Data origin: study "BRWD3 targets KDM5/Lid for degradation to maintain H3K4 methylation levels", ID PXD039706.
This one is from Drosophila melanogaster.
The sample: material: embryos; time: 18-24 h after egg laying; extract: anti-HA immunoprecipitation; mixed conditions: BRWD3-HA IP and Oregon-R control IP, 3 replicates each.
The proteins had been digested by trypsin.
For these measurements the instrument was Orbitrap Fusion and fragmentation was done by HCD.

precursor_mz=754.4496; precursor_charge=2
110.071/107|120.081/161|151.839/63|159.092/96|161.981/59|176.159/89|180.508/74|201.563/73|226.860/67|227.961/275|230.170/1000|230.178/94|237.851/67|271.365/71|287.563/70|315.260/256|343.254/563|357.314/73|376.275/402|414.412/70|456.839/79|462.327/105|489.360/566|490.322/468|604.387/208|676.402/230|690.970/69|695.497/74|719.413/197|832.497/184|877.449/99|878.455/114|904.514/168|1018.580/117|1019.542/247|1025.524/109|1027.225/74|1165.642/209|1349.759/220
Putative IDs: {"[+229.1629]-LFWIDDLK[+229.1629]": 0.99}
Molecular formula: C68[13C]8H116N12[15N]2O17
Monoisotopic mass: 1506.8852 Da
Error: -0.4 ppm
Share of listed intensity explained: 71%
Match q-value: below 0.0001
Organism: Drosophila melanogaster
Neutral mass: 1506.885 Da
Order not fixed by the main ion series: none
Labelled peaks:
ion	m/z
whole tag	230.170
y2	489.360
b1	343.254
b2	490.322
y1	376.275
a1	315.260
b6	1019.542
b3	676.402
y7	1165.642
y3	604.387
y4	719.413
y5	832.497
b5	904.514
F immonium	120.081
y6	1018.580
a2	462.327
W immonium	159.092